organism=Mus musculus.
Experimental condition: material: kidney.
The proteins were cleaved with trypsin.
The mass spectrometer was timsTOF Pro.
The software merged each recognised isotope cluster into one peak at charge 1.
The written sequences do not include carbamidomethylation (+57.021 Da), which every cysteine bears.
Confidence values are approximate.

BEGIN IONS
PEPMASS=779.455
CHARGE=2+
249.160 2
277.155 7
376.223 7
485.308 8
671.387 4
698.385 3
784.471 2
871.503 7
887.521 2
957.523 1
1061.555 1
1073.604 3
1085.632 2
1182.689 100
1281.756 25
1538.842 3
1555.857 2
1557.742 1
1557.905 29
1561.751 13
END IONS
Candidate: LYVPK[hydroxyisobutyryl]SLWPQIK (0.90)
Elemental formula: C77H120N16O18
Intensity explained: 91%
Cleavages seen: 7 of 11
Protein: Delta-1-pyrroline-5-carboxylate dehydrogenase, mitochondrial (Aldh4a1, Q8CHT0)
Protein positions: 353-364
Organism: Mus musculus
Measured neutral mass: 1556.895 Da
Annotation:
  249.160 a2
  277.155 b2
  376.223 b3
  485.308 y4
  671.387 y5
  698.385 internal-PK[hydroxyisobutyryl]SLW
  784.471 y6
  871.503 y7
  887.521 b7
  1073.604 b8
  1085.632 y8
  1182.689 y9
  1281.756 y10
  1557.905 precursor